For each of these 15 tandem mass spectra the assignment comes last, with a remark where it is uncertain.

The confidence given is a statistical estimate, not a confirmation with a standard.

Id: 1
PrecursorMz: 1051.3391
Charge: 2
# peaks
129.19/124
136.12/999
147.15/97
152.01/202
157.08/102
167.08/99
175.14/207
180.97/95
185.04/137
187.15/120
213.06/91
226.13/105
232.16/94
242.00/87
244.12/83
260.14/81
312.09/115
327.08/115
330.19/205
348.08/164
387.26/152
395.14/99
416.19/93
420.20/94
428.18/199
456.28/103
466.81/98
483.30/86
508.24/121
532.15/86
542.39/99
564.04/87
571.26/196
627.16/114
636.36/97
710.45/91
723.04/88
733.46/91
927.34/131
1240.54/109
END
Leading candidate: unknown

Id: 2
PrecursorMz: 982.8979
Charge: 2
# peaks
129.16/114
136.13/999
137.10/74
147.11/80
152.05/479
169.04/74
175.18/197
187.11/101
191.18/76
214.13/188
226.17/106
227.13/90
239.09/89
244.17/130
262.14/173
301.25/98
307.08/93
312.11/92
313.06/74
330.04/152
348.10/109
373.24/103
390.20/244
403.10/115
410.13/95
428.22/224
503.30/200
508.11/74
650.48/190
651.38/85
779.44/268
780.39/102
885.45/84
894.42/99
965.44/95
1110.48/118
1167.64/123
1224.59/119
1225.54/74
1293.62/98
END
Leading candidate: VNSSGES[+79.9663]GGESDEFLQSR
Est. probability: 55%
Other candidates: VNSS[+79.9663]GESGGESDEFLQSR, 35%; VNS[+79.9663]SGESGGESDEFLQSR, 5%
Same sequence; the site is what is uncertain.
Identified fragments, taking the likeliest candidate: y1+ = 175.18, b2+ = 214.13, y2-H2O+ = 244.17, y2+ = 262.14, b3+ = 301.25, y3-NH3+ = 373.24, y3+ = 390.20, b5-NH3+ = 428.22, y4+ = 503.30, y5+ = 650.48, y5+ iso1 = 651.38, y6+ = 779.44, y6+ iso1 = 780.39, y7+ = 894.42, y9+ = 1110.48, y10+ = 1167.64, y11+ = 1224.59, y11+ iso1 = 1225.54, y12-H3PO4+ = 1293.62

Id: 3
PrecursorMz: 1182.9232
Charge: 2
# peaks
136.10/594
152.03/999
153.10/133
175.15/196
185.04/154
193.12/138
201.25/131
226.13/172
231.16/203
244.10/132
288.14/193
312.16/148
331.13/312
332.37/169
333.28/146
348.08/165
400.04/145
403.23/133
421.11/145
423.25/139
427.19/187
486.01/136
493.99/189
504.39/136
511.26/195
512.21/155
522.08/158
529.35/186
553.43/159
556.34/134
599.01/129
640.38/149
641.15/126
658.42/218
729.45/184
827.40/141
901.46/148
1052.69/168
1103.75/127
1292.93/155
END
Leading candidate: no peptide assigned

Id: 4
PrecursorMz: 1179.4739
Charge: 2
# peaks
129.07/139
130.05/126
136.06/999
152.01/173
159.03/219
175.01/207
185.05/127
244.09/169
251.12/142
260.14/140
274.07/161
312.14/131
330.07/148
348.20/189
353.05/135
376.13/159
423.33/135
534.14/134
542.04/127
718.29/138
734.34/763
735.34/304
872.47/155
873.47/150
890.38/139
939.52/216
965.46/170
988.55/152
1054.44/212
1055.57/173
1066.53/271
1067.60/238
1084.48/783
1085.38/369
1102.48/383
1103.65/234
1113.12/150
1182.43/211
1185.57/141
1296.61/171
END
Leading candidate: no confident match

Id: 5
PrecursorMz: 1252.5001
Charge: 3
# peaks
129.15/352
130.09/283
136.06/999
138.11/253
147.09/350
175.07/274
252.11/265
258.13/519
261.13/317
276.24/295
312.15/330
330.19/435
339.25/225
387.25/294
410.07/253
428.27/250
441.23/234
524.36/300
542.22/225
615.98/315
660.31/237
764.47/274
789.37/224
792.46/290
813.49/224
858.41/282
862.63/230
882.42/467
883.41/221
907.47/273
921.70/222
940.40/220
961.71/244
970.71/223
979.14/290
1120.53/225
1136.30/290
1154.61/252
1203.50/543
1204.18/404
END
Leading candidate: none found

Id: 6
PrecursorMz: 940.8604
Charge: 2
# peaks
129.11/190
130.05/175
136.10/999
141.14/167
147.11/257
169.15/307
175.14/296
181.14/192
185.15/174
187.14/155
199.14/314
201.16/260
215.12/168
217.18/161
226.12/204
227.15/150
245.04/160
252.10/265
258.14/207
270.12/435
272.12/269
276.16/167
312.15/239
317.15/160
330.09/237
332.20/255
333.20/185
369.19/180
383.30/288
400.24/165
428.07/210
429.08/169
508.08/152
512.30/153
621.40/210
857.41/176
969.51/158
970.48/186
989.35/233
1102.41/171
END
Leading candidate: not identified

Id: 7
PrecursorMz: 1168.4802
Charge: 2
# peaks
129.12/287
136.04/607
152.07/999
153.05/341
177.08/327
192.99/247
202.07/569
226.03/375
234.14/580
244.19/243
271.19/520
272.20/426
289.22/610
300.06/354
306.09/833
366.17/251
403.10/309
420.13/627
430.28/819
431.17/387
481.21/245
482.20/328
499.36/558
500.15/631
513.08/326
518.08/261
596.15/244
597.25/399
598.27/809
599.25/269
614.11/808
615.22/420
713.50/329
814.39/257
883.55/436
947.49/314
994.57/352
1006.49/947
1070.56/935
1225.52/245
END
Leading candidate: unassigned

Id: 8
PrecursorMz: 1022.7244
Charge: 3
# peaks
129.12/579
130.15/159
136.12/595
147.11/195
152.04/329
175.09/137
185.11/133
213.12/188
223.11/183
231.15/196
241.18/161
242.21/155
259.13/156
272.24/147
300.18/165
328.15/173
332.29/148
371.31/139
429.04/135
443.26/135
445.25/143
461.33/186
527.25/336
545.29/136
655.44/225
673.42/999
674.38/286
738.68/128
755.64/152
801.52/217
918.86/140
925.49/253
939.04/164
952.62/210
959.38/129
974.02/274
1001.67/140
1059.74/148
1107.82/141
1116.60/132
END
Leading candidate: unassigned

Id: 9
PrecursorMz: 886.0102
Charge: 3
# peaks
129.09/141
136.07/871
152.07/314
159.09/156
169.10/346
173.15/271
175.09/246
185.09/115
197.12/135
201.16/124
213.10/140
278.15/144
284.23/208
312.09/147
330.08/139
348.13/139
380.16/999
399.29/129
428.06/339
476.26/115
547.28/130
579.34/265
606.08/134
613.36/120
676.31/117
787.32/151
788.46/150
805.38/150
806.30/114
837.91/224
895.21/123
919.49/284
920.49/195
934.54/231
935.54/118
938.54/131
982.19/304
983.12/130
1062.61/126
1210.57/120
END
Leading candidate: unidentified

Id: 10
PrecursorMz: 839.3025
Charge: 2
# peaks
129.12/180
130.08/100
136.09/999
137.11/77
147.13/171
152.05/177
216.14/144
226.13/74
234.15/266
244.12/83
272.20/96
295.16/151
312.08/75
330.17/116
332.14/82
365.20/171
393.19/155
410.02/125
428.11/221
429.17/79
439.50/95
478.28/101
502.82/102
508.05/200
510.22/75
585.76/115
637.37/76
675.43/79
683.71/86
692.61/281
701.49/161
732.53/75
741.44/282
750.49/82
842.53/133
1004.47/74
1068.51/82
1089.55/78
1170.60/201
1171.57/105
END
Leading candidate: S[+79.9663]RS[+79.9663]PSTES[+79.9663]QLMSK
Est. probability: 25%
Other candidates: S[+79.9663]RS[+79.9663]PS[+79.9663]TESQLMSK, 25%; SRS[+79.9663]PST[+79.9663]ES[+79.9663]QLMSK, 15%; S[+79.9663]RS[+79.9663]PST[+79.9663]ESQLMSK, 15%
Same sequence; the site is what is uncertain.
Identified fragments, taking the likeliest candidate: y1-H2O+ = 129.12, y1+ = 147.13, y2-H2O+ = 216.14, b2-H3PO4+ = 226.13, y2+ = 234.15, y3+ = 365.20, b3-H3PO4+ = 393.19, y4+ = 478.28, y6-H3PO4+ = 675.43, y10-H3PO4+ = 1089.55

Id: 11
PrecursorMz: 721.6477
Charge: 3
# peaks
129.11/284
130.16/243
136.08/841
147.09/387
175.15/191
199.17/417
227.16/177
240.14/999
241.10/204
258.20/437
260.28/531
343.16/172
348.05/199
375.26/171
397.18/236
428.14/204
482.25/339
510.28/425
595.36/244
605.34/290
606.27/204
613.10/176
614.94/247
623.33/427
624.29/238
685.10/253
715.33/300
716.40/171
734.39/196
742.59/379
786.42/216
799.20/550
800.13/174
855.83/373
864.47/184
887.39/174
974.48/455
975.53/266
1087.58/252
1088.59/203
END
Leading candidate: no peptide assigned

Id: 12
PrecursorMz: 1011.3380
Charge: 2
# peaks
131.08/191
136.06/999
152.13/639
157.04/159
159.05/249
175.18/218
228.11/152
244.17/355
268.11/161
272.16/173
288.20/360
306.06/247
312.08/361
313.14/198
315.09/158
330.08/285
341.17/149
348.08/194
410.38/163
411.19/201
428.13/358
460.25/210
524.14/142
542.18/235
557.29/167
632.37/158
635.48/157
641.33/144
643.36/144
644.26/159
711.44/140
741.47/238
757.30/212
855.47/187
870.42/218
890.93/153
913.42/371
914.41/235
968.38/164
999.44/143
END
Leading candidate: SAS[+79.9663]SDT[+79.9663]SEELNSQDS[+79.9663]PK
Est. probability: 40%
Other candidates: SASS[+79.9663]DT[+79.9663]SEELNSQDS[+79.9663]PK, 15%; SAS[+79.9663]S[+79.9663]DTSEELNSQDS[+79.9663]PK, 15%; SAS[+79.9663]SDTS[+79.9663]EELNSQDS[+79.9663]PK, 10%
Same sequence; the site is what is uncertain.
Identified fragments, taking the likeliest candidate: a2+ = 131.08, b2+ = 159.05, b3-H3PO4+ = 228.11, y2+ = 244.17, b4-H3PO4+ = 315.09, y3+ = 411.19, y4-H3PO4+ = 428.13, y6-H3PO4+ = 643.36, y7-H3PO4+ = 757.30, y7+ = 855.47, y8-H3PO4+ = 870.42, y8+ = 968.38, y9-H3PO4+ = 999.44

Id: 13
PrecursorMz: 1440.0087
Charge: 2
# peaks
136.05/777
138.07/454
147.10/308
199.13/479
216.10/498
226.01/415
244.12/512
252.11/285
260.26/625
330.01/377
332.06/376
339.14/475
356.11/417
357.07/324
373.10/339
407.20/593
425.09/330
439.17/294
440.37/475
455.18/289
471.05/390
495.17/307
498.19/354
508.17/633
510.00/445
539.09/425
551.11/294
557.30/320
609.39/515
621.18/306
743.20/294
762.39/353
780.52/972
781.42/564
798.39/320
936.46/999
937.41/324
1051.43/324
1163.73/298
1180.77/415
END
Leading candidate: none found

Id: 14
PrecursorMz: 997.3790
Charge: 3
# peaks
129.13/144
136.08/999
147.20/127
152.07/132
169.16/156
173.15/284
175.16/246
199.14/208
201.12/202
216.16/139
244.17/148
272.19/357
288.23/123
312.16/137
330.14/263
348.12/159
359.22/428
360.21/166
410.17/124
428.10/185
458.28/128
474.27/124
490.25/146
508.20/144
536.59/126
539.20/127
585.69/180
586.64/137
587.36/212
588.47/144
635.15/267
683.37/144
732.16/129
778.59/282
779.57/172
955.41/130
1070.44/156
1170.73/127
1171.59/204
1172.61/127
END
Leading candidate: unassigned

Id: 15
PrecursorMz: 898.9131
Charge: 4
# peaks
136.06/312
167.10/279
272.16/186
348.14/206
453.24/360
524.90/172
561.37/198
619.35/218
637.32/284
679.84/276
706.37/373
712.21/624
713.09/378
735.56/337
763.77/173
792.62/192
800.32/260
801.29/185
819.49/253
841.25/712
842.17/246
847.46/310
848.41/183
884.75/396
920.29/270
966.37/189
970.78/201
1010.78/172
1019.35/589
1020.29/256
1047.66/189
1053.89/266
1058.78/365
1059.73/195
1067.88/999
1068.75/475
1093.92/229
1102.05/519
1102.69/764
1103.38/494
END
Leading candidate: no peptide assigned

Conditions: Sample origin: Mus musculus. Instrument = Orbitrap Fusion Lumos. MS2 resolution: low (0.5 m/z tolerance).